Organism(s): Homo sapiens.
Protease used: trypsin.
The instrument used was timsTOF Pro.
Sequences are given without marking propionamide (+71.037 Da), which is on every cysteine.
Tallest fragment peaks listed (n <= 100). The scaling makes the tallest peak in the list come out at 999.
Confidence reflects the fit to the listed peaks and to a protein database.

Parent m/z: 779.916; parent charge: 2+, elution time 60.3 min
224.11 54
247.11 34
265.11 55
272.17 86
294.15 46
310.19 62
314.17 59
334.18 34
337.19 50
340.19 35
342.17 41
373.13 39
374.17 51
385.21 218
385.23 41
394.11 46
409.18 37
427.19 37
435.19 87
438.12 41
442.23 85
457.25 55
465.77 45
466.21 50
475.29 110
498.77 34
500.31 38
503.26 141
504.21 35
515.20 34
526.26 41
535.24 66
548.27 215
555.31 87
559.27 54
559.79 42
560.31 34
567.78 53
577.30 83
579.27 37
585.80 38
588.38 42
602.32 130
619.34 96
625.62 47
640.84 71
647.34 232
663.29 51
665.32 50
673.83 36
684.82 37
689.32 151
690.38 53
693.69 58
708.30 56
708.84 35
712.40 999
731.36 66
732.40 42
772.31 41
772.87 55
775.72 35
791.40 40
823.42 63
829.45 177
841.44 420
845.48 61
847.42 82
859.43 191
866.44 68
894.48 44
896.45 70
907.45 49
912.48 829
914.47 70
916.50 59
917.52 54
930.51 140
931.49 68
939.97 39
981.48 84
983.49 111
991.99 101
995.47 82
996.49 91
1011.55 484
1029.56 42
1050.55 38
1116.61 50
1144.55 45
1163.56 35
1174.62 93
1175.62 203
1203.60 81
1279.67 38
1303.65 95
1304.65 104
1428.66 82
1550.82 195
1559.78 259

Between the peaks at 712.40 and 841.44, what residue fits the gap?
Spacing 129.04 -> glutamate (E), residue mass 129.04.

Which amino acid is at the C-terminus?
Arginine [R].

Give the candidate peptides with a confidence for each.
{"AALEYVAEPTLEPR": "almost certain"}

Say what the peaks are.
712.40 -> y6, 912.48 -> y8, 1011.55 -> y9, 841.44 -> y7, 647.34 -> b6, 385.21 -> b4, 548.27 -> b5, 1304.65 -> y11+i, 619.34 -> a6, 1303.65 -> y11, 1174.62 -> y10, 272.17 -> y2, 847.42 -> b8, 823.42 -> y7-H2O, 314.17 -> internal ALE, 894.48 -> y8-H2O, 340.19 -> internal LEP

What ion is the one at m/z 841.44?
Ion: y7. m/z: 841.44. Corresponds to the last 7 residues (EPTLEPR), charge 1+.

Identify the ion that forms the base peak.
m/z 712.40 is assigned as y6, that is, the last 6 residues (PTLEPR), charge 1+.